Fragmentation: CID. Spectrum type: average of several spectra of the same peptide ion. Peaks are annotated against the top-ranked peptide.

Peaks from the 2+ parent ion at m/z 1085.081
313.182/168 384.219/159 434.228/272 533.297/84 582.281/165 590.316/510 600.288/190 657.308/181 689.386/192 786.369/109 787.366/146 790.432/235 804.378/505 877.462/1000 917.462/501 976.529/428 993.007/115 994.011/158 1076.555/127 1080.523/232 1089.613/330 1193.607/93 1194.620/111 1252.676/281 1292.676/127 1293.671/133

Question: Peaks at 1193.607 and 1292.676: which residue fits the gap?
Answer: The gap is 99.069, which matches valine (V), residue mass 99.068.

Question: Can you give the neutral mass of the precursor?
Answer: 2168.147 Da, i.e. (m/z − 1.00728) × 2.

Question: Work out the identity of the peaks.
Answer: 877.462 -> y9, 590.316 -> y6, 804.378 -> b8, 917.462 -> b9, 976.529 -> y10, 1089.613 -> y11, 1252.676 -> y12, 434.228 -> y4, 790.432 -> y8, 1080.523 -> b10, 689.386 -> y7, 600.288 -> b6, 657.308 -> b7, 313.182 -> b3, 582.281 -> b6-H2O, 384.219 -> b4, 1293.671 -> b12 iso1, 1292.676 -> b12, 1076.555 -> p-NH3^2+, 993.007 -> y19^2+, 1194.620 -> b11 iso1, 786.369 -> b8-H2O, 1193.607 -> b11, 533.297 -> y5

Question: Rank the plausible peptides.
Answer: IAQASEGFIYLVSTVGVTGTR, 99%

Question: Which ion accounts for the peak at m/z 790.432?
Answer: At m/z 790.432: y8, corresponding to the last 8 residues (TVGVTGTR), charge 1+.